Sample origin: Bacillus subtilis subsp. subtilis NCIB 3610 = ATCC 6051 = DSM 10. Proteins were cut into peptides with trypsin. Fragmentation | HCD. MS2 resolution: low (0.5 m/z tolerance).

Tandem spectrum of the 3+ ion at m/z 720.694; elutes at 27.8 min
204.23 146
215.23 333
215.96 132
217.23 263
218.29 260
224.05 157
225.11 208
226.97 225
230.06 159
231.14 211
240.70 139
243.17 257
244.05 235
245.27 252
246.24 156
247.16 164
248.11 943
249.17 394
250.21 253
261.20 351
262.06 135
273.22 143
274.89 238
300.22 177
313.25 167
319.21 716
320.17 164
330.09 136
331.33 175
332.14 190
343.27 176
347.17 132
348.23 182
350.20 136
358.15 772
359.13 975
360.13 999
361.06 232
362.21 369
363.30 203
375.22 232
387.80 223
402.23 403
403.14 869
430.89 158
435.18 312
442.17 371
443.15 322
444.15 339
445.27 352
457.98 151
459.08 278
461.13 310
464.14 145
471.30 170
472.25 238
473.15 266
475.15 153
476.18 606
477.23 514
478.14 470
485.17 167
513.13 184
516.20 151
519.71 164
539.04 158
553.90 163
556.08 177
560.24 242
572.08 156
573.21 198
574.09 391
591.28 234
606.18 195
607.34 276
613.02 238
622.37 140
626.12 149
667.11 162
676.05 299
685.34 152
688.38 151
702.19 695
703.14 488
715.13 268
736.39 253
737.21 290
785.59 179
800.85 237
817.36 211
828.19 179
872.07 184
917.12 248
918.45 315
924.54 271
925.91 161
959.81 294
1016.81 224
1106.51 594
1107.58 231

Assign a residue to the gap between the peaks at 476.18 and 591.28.
Spacing 115.10 -> aspartate (D), residue mass 115.03.

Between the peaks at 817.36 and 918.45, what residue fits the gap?
For a gap of 101.09, the match is threonine (T), with residue mass 101.05.

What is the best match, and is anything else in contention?
KLAYDYYHSTTEQAAVTAK
Posterior probability: 99%

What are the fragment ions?
225.11 b2-NH3
313.25 b3
319.21 y3
476.18 b4
553.90 y11(2+)
560.24 y6
573.21 b5-H2O
591.28 b5
688.38 y7
737.21 b6-NH3 or b12(2+)
785.59 y14(2+)
800.85 b13(2+)
817.36 y8
872.07 b15(2+)
918.45 y9
924.54 y16(2+)
959.81 y17(2+)
1106.51 y11
1107.58 y11 isotope

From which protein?
Ribonuclease Z (rnz, P54548), residues 240 to 258.

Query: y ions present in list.
y3, y6, y7, y8, y9, y11, y14, y16 and y17.